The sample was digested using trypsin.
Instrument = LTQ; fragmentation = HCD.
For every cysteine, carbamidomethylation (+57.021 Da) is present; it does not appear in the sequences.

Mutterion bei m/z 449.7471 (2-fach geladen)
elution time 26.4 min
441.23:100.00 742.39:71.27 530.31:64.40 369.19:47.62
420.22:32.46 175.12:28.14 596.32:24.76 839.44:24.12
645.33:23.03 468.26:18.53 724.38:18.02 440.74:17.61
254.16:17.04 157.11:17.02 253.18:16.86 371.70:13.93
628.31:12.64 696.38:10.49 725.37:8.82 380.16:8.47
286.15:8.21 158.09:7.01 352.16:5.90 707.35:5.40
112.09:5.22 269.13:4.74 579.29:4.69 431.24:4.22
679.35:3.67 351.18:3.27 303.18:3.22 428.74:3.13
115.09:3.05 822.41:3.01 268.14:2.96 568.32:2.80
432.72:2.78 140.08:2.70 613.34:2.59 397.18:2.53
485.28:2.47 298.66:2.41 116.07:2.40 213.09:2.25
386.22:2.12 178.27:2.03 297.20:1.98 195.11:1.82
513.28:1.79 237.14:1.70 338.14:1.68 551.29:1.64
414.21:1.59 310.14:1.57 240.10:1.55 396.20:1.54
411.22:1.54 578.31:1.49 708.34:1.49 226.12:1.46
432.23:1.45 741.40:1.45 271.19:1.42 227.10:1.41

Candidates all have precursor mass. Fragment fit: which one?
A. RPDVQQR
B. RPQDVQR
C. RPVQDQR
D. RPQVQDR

RPDVQQR (A). Matching the b and y ions to the spectrum gives 13 for A, 9 for B, 9 for C and 6 for D.

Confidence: 0.99
Interpreted peaks: imm(R-17) (112.09), y1-18 (157.11), y1-17 (158.09), y1 (175.12), internal PD (213.09), b4-17^2 (226.12), b2-17 (237.14), b2 (254.16), y2-17 (286.15), b5^2 (298.66), y2 (303.18), b3-18 (351.18), b3-17 (352.16), b3 (369.19), y6^2 (371.70), y3-17 (414.21), y3 (431.24), precursor-18^2 (440.74), precursor-17^2 (441.23), b4 (468.26), y4-17 (513.28), y4 (530.31), a5 (568.32), b5-18 (578.31), b5-17 (579.29), b5 (596.32), y5-17 (628.31), y5 (645.33), a6 (696.38), b6-17 (707.35), b6 (724.38), y6-17 (725.37), y6 (742.39)